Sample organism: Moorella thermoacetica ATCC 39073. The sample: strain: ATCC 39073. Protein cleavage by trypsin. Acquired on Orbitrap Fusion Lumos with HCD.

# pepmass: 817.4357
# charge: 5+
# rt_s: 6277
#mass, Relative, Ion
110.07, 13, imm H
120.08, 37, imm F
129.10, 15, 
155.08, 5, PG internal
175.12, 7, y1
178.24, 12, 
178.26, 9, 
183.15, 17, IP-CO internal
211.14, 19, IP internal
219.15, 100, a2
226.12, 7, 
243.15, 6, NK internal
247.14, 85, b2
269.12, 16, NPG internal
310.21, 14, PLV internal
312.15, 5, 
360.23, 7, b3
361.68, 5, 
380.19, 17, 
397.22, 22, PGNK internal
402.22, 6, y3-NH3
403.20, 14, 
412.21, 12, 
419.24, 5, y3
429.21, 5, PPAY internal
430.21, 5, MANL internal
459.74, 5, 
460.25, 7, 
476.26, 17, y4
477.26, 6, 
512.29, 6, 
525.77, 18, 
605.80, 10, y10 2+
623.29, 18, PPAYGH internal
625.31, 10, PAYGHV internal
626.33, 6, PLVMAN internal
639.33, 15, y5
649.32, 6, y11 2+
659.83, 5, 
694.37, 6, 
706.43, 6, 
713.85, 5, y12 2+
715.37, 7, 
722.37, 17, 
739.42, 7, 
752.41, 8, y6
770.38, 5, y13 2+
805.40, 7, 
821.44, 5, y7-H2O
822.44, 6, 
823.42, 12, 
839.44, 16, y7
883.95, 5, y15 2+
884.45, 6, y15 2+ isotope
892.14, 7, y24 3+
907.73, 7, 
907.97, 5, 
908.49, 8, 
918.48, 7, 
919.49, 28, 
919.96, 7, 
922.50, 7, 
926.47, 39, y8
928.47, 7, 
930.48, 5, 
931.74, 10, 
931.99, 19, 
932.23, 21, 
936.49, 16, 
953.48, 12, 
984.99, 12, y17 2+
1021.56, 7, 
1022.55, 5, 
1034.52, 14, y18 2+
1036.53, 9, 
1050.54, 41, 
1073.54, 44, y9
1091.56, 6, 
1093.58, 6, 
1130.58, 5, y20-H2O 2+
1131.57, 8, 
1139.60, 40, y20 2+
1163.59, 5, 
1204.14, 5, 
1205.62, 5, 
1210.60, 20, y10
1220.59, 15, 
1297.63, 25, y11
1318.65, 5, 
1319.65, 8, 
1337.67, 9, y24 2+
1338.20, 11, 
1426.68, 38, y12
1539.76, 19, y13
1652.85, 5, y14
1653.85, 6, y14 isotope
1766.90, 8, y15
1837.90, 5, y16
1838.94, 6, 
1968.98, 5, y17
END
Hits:
1. VFIPPAYGHVTINPGNKPLVMANLIESHFSSLYGPFR, probability 0.99
Modified residues: none | Formula: C192H288N48O49S | Share of listed intensity explained: 61% | Bonds covered: 21 of 36 | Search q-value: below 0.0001